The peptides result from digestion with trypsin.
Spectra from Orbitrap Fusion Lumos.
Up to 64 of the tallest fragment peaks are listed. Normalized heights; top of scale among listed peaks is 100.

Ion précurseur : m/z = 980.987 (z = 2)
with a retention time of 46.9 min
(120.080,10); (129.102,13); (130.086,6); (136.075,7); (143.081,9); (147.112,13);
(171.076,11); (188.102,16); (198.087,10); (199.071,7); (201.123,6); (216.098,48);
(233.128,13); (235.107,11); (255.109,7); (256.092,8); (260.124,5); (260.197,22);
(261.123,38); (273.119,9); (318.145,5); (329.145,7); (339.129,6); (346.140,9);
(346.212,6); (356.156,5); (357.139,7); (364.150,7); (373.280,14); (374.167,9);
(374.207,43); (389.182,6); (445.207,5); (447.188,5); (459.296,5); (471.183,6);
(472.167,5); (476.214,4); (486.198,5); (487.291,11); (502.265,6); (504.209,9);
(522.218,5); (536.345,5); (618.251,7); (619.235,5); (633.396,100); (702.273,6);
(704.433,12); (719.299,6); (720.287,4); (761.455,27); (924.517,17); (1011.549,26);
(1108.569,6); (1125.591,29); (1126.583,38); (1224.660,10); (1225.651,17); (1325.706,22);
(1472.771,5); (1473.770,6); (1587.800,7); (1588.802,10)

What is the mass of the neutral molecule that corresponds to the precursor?
1959.959 Da, calculated as (m/z − 1.00728) × 2.

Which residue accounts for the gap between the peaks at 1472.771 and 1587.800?
Difference 115.029, in line with aspartate (D) (residue mass 115.027).

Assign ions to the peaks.
120.080 imm F, 129.102 y1-H2O, 130.086 y1-NH3, 136.075 imm Y, 147.112 y1, 188.102 a2, 198.087 b2-H2O, 199.071 b2-NH3, 201.123 internal TV, 216.098 b2, 233.128 internal PY-CO, 255.109 b3-H2O, 256.092 b3-NH3, 260.124 internal TGT, 260.197 y2, 261.123 internal PY, 273.119 b3, 346.140 internal TDF-H2O, 356.156 b4-H2O, 357.139 b4-NH3, 364.150 internal TDF, 373.280 y3, 374.167 b4, 374.207 internal PYI, 389.182 internal YGAP, 471.183 b5-H2O, 472.167 b5-NH3, 487.291 internal PYIL, 536.345 y4, 618.251 b6-H2O, 619.235 b6-NH3, 633.396 y5, 704.433 y6, 719.299 b7-H2O, 720.287 b7-NH3, 761.455 y7, 924.517 y8, 1011.549 y9, 1108.569 y10-NH3, 1125.591 y10, 1224.660 y11, 1325.706 y12, 1472.771 y13, 1473.770 y13 isotope, 1587.800 y14, 1588.802 y14 isotope

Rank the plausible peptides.
NTGTDFTVNSYGAPYILK
Match probability: 0.99

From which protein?
Uncharacterized protein (CTI18_03575, A0A2G8IAC2), residues 465 to 482.

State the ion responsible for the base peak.
m/z 633.396 is due to y5, that is, the last 5 residues (PYILK), charge 1+.

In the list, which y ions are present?
y1, y2, y3, y4, y5, y6, y7, y8, y9, y10, y11, y12, y13 and y14.

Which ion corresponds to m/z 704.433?
You are looking at y6 at m/z 704.433, which corresponds to the last 6 residues (APYILK), charge 1+.